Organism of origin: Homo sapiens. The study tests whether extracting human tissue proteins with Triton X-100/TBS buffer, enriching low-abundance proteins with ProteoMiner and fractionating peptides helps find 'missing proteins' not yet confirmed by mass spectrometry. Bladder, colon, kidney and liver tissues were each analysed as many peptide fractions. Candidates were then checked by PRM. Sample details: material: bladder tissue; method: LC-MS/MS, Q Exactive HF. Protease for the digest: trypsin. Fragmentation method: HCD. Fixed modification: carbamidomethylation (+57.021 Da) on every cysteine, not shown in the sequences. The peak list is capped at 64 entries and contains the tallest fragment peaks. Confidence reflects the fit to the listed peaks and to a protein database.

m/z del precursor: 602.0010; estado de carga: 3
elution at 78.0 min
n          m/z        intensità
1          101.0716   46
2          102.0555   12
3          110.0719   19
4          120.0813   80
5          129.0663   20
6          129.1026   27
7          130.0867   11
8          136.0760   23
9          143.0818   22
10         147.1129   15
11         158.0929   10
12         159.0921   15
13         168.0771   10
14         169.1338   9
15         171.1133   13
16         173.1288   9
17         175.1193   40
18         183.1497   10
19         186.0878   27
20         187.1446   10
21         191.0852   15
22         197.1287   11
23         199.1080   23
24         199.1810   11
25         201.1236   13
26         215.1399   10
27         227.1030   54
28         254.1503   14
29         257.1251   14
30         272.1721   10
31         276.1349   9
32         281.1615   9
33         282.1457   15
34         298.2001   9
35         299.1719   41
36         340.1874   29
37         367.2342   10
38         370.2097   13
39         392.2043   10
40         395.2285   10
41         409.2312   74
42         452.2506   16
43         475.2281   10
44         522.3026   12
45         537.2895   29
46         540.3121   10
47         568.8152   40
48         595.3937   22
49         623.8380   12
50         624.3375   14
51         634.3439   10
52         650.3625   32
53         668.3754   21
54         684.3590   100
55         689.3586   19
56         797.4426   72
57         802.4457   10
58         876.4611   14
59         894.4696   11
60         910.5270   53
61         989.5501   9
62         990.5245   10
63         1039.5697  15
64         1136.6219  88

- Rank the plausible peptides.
  QGILGAQPQ(+0.98)LIFQPHR
Probability: 0.99
Competing matches: nothing close

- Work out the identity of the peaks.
  y5 = 684.36; y9 = 1136.62; imm(F) = 120.08; y3 = 409.23; y6 = 797.44; int(PQ(+0.98)) = 227.10; y7 = 910.53; a1 = 101.07; b3 = 299.17; y1 = 175.12; y9(2+) = 568.82; b7-18 = 650.36; int(PQ(+0.98)L) = 340.19; y4 = 537.29; b2 = 186.09; int(PQ(+0.98)-28) = 199.11; b7 = 668.38; int(GA) = 129.07; imm(H) = 110.07; b5-17 = 452.25; y8 = 1039.57; b3-17 = 282.15; int(GAQ) = 257.13; b9-18 = 876.46; y10-17(2+) = 624.34; int(LGAQ) = 370.21; int(GI) = 171.11; b6-18 = 522.30; b9 = 894.47; b6 = 540.31; y3-17 = 392.20; a2 = 158.09; b10-17 = 990.52; b4-17 = 395.23; b2-18 = 168.08; b10-18 = 989.55; int(FQ) = 276.13; b3-18 = 281.16

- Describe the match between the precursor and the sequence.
  Error +1.1 ppm vs. calculated m/z 602.0003.